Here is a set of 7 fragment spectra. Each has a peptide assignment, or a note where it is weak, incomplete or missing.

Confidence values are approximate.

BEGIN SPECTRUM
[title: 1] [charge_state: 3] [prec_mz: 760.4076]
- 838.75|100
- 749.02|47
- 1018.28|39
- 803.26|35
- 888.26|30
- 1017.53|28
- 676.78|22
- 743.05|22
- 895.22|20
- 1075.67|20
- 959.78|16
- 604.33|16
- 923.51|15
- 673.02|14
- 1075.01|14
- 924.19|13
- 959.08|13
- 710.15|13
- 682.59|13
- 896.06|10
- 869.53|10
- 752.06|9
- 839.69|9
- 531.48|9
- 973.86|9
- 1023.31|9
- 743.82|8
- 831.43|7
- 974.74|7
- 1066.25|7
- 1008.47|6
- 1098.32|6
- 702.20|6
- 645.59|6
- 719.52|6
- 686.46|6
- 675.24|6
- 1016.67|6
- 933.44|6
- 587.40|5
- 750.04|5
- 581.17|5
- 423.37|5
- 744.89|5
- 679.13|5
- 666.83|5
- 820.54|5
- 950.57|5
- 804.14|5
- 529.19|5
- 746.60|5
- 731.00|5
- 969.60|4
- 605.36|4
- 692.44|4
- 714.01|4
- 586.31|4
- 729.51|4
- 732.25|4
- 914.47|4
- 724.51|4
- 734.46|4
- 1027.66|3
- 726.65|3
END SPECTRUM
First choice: SFQQIASDQAFLEKPVTLTR
P(correct): 0.70
Ion assignments: [(586.31, "b(5)-H2O+"), (604.33, "b(5)+"), (605.36, "b(5)+ isotope"), (675.24, "b(6)+"), (682.59, "y(18)+++"), (686.46, "y(6)+"), (803.26, "y(14)++"), (838.75, "y(15)++"), (895.22, "y(16)++"), (959.08, "y(17)++"), (1023.31, "y(18)++")]

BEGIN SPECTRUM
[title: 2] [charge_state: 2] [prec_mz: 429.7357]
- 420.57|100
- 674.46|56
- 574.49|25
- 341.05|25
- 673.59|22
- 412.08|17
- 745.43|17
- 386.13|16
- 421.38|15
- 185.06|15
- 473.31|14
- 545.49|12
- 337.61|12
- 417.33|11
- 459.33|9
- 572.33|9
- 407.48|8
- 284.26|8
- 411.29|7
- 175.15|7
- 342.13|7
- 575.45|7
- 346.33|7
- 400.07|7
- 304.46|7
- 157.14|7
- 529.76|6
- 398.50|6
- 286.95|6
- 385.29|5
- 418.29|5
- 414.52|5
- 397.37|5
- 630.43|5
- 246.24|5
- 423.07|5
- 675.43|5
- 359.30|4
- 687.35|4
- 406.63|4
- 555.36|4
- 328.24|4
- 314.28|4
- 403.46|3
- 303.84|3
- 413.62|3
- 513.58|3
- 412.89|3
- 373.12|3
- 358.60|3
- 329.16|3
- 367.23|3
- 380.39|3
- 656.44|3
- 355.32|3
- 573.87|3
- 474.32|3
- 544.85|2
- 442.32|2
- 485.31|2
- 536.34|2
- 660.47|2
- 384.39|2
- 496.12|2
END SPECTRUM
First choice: NGDLIQAK
P(correct): 0.65
Ion assignments: [(328.24, "y(3)-H2O+"), (346.33, "y(3)+"), (400.07, "b(4)+"), (420.57, "parent-H2O++"), (459.33, "y(4)+"), (555.36, "y(5)-NH3+"), (572.33, "y(5)+"), (687.35, "y(6)+")]

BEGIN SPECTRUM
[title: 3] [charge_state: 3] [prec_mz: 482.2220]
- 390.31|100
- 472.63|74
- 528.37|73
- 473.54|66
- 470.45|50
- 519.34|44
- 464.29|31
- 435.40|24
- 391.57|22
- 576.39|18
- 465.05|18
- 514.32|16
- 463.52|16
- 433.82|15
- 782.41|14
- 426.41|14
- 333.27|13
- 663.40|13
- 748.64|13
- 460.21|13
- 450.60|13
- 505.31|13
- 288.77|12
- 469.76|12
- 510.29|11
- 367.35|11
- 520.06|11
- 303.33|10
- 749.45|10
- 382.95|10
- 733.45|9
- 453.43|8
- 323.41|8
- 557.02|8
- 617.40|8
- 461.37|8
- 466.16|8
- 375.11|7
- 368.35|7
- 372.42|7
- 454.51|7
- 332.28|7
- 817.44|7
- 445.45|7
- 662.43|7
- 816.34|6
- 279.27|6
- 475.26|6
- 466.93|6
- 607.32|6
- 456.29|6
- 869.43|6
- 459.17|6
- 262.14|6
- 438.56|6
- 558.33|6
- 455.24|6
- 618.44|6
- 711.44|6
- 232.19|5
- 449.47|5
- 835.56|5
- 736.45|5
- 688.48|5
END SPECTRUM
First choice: no confident match

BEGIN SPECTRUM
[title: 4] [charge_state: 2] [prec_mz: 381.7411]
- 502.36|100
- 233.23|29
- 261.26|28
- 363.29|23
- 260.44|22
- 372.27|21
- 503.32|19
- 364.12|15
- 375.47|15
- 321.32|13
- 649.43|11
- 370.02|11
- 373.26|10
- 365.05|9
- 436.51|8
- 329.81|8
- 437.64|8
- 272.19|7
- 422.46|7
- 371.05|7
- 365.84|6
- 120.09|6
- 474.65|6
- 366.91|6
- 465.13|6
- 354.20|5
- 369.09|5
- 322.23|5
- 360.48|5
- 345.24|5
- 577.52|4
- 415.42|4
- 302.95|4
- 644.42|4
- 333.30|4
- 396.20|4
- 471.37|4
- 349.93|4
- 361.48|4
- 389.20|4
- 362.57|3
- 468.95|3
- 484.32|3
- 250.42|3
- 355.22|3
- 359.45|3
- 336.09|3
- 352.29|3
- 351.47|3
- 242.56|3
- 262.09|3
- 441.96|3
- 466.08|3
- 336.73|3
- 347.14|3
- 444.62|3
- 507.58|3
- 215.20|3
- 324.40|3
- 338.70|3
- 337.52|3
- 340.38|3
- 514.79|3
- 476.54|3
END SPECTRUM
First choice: unknown

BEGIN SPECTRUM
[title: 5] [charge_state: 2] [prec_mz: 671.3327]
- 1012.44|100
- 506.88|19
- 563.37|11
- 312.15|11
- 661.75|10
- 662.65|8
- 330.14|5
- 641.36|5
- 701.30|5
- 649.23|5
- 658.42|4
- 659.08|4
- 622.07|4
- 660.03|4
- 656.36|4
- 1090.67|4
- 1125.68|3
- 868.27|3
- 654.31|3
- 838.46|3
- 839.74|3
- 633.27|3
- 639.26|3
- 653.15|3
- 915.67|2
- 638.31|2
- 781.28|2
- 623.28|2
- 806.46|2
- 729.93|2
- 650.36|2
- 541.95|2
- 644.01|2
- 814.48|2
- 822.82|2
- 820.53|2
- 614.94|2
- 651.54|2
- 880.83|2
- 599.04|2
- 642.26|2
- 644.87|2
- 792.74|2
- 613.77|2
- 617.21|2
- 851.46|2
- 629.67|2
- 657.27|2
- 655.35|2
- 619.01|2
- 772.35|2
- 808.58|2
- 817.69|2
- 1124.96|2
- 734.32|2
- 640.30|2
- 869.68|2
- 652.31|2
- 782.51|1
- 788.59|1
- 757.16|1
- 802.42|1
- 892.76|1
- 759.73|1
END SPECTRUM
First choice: DTIPDVYDYLK
P(correct): 0.90
Ion assignments: [(312.15, "b(3)-H2O+"), (330.14, "b(3)+"), (506.88, "y(8)++"), (563.37, "y(9)++"), (641.36, "b(6)+"), (642.26, "b(6)+ isotope"), (701.30, "y(5)+"), (1012.44, "y(8)+"), (1125.68, "y(9)+")]

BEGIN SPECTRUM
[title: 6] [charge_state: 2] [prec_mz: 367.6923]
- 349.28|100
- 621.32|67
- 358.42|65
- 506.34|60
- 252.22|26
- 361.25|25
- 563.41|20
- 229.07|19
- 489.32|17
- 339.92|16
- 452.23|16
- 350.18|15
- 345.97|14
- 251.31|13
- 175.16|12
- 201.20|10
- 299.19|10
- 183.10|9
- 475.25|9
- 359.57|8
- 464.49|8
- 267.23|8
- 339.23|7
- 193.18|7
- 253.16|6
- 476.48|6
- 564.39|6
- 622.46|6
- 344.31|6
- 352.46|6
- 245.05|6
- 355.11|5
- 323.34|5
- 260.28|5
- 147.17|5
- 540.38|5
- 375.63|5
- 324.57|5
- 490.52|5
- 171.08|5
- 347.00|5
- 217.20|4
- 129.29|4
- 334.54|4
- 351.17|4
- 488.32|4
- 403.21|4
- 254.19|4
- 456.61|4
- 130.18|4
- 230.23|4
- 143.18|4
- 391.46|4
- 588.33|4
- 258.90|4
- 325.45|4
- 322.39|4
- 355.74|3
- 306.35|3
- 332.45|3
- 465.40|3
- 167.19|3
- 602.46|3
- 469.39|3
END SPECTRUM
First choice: unknown

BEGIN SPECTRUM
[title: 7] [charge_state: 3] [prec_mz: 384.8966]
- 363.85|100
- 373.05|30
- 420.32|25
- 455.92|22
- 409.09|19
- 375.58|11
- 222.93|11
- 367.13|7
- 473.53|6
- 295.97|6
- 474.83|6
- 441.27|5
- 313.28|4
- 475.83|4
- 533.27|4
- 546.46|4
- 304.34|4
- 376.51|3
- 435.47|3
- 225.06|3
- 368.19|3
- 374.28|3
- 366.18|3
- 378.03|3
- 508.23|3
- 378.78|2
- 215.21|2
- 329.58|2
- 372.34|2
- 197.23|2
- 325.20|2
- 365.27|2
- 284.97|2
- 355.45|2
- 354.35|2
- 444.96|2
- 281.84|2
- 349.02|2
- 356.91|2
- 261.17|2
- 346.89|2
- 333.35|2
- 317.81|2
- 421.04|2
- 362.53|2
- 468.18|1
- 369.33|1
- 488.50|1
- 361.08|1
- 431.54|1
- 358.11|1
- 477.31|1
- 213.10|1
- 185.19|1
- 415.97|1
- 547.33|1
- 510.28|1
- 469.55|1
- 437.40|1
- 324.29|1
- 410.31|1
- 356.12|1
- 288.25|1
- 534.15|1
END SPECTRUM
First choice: EIALTHLSLR
P(correct): 0.95
Ion assignments: [(215.21, "a(2)+"), (313.28, "y(5)++"), (363.85, "y(6)++"), (409.09, "b(4)-H2O+"), (420.32, "y(7)++"), (455.92, "y(8)++")]

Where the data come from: Organisms in this study: Bathymodiolus thermophilus and Bathymodiolus azoricus. Digestion: trypsin. Fragment m/z values are accurate only to about 0.5.